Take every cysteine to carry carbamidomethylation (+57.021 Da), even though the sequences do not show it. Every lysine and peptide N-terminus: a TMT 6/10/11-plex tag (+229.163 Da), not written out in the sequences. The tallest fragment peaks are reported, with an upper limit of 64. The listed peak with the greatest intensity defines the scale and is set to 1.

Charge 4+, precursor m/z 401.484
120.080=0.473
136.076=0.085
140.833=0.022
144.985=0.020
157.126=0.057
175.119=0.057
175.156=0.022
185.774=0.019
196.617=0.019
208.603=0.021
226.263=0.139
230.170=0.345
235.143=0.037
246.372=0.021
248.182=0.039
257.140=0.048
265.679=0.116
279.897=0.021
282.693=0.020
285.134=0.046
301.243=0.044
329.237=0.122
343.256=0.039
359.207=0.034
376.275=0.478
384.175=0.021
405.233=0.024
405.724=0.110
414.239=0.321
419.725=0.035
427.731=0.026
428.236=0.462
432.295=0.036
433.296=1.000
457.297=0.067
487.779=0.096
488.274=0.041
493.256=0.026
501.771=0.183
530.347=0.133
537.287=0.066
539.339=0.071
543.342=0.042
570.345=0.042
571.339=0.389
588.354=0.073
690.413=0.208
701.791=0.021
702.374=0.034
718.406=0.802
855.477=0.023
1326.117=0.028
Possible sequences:
1. VAGNFHFAPGK | 0.99
PTMs: only the fixed ones | Molecular formula: C70[13C]8H117N17[15N]2O17 | Share of listed intensity explained: 76% | From protein: Endoplasmic reticulum-Golgi intermediate compartment protein 3 (ERGIC3, Q9Y282) | Organism: Homo sapiens
Assigned peaks: 433.296 y2 | 718.406 b5 | 376.275 y1 | 120.080 Imm-F | 428.236 b6^2+ | 571.339 b4 | 230.170 whole tag | 690.413 a5 | 501.771 b7^2+ | 530.347 y3 | 329.237 b1 | 265.679 y3^2+ | 457.297 b3 | 537.287 b8^2+ | 257.140 int(FH-28) | 285.134 int(FH) | 301.243 a1 | 543.342 a4 | 419.725 b6-17^2+ | 493.256 b7-17^2+

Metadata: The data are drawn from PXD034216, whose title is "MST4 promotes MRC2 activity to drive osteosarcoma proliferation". The sample was prepared from Homo sapiens. Sample details: strain: SaOS-2; material: osteosarcoma cells; tmt mix: MST4 overexpression and empty vector control, three replicates each. Enzyme: trypsin. Instrument: Orbitrap Fusion, HCD.